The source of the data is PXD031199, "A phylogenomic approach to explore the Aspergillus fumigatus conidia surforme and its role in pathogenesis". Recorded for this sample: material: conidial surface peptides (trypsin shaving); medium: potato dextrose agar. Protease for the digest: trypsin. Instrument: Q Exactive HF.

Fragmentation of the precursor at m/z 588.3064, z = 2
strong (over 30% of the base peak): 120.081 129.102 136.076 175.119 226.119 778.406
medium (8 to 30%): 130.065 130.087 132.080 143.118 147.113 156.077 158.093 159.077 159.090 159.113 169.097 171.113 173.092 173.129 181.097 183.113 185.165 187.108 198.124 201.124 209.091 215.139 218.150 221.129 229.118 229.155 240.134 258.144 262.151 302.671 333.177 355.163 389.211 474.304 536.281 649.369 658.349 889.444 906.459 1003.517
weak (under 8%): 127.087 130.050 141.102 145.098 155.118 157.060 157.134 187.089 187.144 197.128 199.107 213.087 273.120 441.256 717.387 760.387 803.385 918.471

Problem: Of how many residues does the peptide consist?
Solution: It contains 10 residues.

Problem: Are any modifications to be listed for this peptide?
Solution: No, none to report.

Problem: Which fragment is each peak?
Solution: y1 +R 175.119; y3 +VD 389.211; y4 +F 536.281; y5 +I 649.369; y6 +E 778.406; y7 +Q 906.459; y8 +P 1003.517; b2 +AT 173.092; y1-NH3 158.093; y2-NH3 273.120; y6-H2O 760.387; y7-NH3 889.444; a2 145.098; int. PQE 355.163; Imm-F 120.081

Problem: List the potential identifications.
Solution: ATPQEIFVDR
Est. probability: 99%
Alternative assignments: none

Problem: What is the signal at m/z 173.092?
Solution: m/z 173.092 is b2: the first 2 residues (AT), charge 1+.